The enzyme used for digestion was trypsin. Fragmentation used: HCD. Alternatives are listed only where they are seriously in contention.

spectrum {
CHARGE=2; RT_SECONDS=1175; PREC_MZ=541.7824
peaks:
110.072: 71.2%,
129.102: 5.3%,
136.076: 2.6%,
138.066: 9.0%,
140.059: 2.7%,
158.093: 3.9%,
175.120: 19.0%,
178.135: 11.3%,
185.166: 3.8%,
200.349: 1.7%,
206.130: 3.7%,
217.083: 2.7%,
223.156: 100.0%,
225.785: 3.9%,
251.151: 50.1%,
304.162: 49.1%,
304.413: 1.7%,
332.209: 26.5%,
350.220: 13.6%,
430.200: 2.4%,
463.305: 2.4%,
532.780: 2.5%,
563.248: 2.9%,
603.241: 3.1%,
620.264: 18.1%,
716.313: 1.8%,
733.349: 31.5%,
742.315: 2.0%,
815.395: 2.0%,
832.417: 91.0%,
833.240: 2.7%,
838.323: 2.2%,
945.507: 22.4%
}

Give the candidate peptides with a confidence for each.
HIVIGSGDER, 99%

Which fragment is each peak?
175.120 [y1+ +R]; 304.162 [y2+ +E]; 563.248 [y5+ +SGD]; 620.264 [y6+ +G]; 733.349 [y7+ +I]; 832.417 [y8+ +V]; 945.507 [y9+ +I]; 251.151 [b2+ +HI]; 350.220 [b3+ +V]; 463.305 [b4+ +I]; 158.093 [y1-NH3+]; 603.241 [y6-NH3+]; 815.395 [y8-NH3+]; 332.209 [b3-H2O+]; 223.156 [a2+]; 532.780 [prec-H2O++]; 110.072 [immonium H]

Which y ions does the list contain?
y1, y2, y5, y6, y7, y8 and y9.

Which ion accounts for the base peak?
mz=223.156; ion=a2+; description=the first 2 residues (HI), charge 1+, minus CO

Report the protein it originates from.
Lipoxygenase (CFC21_032429, A0A9R1EZA0), residues 584 to 593 (other genes whose proteins hold it: 5).